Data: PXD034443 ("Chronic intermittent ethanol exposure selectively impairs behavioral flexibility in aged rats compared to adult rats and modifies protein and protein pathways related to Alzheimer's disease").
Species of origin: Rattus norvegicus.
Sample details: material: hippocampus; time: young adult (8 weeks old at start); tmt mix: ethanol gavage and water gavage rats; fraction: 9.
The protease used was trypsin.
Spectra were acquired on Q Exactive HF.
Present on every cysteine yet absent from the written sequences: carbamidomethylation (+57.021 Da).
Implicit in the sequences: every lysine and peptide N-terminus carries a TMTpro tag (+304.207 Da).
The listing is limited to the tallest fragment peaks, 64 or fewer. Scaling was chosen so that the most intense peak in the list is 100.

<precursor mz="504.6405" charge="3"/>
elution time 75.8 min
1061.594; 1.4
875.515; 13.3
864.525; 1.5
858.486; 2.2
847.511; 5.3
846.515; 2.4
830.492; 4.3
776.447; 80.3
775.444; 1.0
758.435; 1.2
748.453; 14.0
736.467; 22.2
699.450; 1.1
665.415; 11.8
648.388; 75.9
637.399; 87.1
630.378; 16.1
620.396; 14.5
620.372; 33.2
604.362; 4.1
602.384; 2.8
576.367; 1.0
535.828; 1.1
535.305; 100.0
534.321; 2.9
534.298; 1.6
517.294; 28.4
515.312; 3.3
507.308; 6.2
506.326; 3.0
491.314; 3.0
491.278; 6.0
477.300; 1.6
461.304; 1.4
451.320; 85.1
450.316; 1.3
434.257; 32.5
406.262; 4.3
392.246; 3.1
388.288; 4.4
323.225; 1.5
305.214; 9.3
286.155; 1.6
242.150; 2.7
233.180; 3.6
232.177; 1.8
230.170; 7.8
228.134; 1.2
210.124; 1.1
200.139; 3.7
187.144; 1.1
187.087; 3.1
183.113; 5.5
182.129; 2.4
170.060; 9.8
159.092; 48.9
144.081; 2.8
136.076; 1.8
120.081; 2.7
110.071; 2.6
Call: ETLQVWK
Confidence: low
Next best: ETIQVWK, low
The sequence fits with Ile and with Leu.
Labelled peaks, taking the likeliest candidate: imm(W) 159.092 | internal-QV-CO 200.139 | internal-QV 228.134 | internal-LQ 242.150 | internal-VW 286.155 | cleaved tag 305.214 | a1 406.262 | b1 434.257 | y1 451.320 | a2 507.308 | b2-H2O 517.294 | b2 535.305 | y2-NH3 620.372 | a3 620.396 | b3-H2O 630.378 | y2 637.399 | b3 648.388 | y3 736.467 | a4 748.453 | b4-H2O 758.435 | b4 776.447 | y4-H2O 846.515 | b5-NH3 858.486 | y4 864.525 | b5 875.515 | b6 1061.594